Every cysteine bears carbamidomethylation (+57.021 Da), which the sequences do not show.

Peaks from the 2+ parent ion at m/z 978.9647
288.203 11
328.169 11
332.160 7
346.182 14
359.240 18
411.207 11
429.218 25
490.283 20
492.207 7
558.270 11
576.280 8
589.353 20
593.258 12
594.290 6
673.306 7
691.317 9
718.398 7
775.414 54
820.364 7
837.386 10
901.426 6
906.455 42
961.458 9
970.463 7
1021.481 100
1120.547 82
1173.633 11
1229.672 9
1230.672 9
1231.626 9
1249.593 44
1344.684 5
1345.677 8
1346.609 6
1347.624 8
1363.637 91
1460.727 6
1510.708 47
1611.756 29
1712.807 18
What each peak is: y2 +LR 288.203; y3 +A 359.240; y4 +M 490.283; y5 +V 589.353; y6 +E 718.398; y7 +G 775.414; y8 +M 906.455; y9 +D 1021.481; y10 +V 1120.547; y11 +E 1249.593; y12 +N 1363.637; y13 +F 1510.708; y14 +T 1611.756; y15 +T 1712.807; b3 +MLT 346.182; b5 +TF 594.290; b7 +NE 837.386; y12-NH3 1346.609; b3-H2O 328.169; b4-H2O 429.218; b5-H2O 576.280; b6-NH3 691.317; b7-NH3 820.364; precursor-NH3++ 970.463; internal-TFNE 492.207; y12-NH3 isotope 1347.624
Potential peptides:
1. MLTTFNEVDMGEVMALR | near certain
Elemental formula: C83H137N21O27S3 | Monoisotopic mass: 1955.9155 Da | Precursor mass error: -0.3 ppm | Share of listed intensity explained: 85% | Cleavages seen: 14 of 16 | Source protein: Dihydrolipoyllysine-residue succinyltransferase component of 2-oxoglutarate dehydrogenase complex (sucB, Q1CZK2) | Position in protein: 194-210 | Organism: Myxococcus xanthus | Measured neutral mass: 1955.915 Da | Peptide ends: one end was not made by the enzyme

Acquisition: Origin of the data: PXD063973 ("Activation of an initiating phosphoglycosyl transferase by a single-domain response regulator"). Species of origin: Myxococcus xanthus DK 1622. Sample details: strain: DK1622 background; material: cells. The digesting enzyme was trypsin. Acquired on Orbitrap Exploris 480 with HCD.